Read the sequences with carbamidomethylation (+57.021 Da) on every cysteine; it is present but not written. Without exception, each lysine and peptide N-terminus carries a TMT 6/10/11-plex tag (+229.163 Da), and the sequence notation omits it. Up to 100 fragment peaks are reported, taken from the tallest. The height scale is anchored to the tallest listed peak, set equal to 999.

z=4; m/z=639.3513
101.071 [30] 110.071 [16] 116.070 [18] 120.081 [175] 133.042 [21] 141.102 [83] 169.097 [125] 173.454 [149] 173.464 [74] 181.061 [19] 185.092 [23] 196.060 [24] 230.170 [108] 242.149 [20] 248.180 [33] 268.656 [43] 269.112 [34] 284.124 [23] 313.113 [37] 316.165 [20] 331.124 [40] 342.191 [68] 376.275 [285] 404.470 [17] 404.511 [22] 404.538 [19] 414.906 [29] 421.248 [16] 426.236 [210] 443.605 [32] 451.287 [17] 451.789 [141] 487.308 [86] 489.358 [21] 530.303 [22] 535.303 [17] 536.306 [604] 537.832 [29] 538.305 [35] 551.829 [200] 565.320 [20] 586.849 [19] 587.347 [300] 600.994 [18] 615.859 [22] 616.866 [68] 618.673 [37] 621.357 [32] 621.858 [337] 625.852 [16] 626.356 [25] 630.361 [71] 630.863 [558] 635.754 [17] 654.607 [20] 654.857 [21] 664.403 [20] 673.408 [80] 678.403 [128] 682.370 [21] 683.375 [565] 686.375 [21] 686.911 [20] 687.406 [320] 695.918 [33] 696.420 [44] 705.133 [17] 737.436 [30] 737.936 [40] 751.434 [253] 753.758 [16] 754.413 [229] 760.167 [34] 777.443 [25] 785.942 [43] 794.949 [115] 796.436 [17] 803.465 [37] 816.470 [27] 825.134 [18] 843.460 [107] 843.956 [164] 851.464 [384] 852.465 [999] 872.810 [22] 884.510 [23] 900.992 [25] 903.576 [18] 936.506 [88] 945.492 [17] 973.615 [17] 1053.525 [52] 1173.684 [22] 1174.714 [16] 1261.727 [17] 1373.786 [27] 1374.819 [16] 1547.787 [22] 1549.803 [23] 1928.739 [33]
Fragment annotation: y1 +K 376.275, y2 +C 536.306, y2(2+) 268.656, y3 +F 683.375, y3(2+) 342.191, y4 +A 754.413, y5 +P 851.464, y5(2+) 426.236, y7 +SD 1053.525, b4(2+) 451.789, b5 +A 973.615, b5(2+) 487.308, b6(2+) +E 551.829, b7 +A 1173.684, b7(2+) 587.347, b8(2+) +S 630.863, b9(2+) +L 687.406, b10(2+) +Q 751.434, b11(2+) +S 794.949, b12(2+) +D 852.465, b13(2+) +P 900.992, b14(2+) +A 936.506, b8-H2O(2+) 621.858, b9-H2O(2+) 678.403, b11-H2O(2+) 785.942, b12-H2O(2+) 843.460, b12-NH3(2+) 843.956, int. PA-CO 141.102, int. PA 169.097, int. LQ 242.149, int. DPA 284.124, int. QSD-H2O 313.113, int. PAF 316.165, int. QSD 331.124, immonium Q 101.071, immonium F 120.081, immonium C(cam) 133.042, intact tag 230.170
Proposed peptide: SLKDAEASLQSDPAFCK - 99%
Elemental formula: C103[13C]12H187N24[15N]3O35S
Precursor mass error: +1.7 ppm
Share of listed intensity explained: 80%
Backbone bonds with an ion: 13 of 16
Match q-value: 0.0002
Protein match: Outer dynein arm-docking complex subunit 4 (ODAD4, Q96NG3)
Protein's organism: Homo sapiens
Precursor neutral mass: 2553.376 Da
Order not fixed by the main ion series: S1-D4

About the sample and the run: The sample analysed here came from Homo sapiens. Conditions of this sample: material: sperm from semen; clinical group: normal. The digestion used trypsin. Measured on Orbitrap Fusion (HCD).